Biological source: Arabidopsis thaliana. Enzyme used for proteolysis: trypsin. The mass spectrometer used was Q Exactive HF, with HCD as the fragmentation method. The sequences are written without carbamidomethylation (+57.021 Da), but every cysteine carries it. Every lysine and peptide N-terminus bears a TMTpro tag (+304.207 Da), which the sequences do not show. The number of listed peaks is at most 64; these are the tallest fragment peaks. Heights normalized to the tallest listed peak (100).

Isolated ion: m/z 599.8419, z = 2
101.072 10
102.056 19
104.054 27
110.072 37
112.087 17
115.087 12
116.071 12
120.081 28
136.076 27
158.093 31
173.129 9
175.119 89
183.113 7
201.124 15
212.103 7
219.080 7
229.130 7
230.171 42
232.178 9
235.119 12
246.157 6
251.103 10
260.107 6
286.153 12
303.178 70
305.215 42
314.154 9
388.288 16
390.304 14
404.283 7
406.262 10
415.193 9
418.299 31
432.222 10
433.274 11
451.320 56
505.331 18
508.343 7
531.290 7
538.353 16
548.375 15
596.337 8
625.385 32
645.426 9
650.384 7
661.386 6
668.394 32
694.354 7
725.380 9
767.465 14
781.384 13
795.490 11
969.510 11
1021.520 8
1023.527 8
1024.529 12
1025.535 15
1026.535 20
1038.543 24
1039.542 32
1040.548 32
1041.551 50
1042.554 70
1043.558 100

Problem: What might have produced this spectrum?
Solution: LSYVEGAR - very high

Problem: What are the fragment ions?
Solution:
102.056,immonium E
112.087,immonium R-NH3
136.076,immonium Y
158.093,y1-NH3
175.119,y1
229.130,y2-NH3
246.157,y2
286.153,y3-NH3
303.178,y3
305.215,intact tag
390.304,a1
415.193,y4-NH3
418.299,b1
432.222,y4
505.331,b2
531.290,y5
650.384,b3-H2O
668.394,b3
694.354,y6
767.465,b4
781.384,y7

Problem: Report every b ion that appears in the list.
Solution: b1, b2, b3 and b4.